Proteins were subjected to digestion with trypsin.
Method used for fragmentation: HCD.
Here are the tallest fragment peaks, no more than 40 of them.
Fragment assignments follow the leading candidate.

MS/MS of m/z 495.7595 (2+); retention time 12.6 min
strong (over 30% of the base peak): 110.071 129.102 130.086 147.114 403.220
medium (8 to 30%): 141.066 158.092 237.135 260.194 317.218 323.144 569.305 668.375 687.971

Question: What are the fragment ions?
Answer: y1-H2O 129.102; H immonium 110.071; y1 147.114; y7²⁺ 403.220; y1-NH3 130.086; y3 317.218; y5 569.305; b3 323.144; y6 668.375; a2 158.092; internal HV 237.135; y2 260.194

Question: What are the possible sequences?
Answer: NAHVHDGLK
Estimated probability: 0.99

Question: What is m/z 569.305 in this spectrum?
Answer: The peak at m/z 569.305 belongs to y5, i.e. the last 5 residues (HDGLK), charge 1+.

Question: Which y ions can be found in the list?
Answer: y1, y2, y3, y5, y6 and y7.

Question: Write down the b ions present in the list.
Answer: b3.

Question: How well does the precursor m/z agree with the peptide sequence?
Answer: The theoretical value, m/z 495.7594, yields a relative error of +0.2 ppm.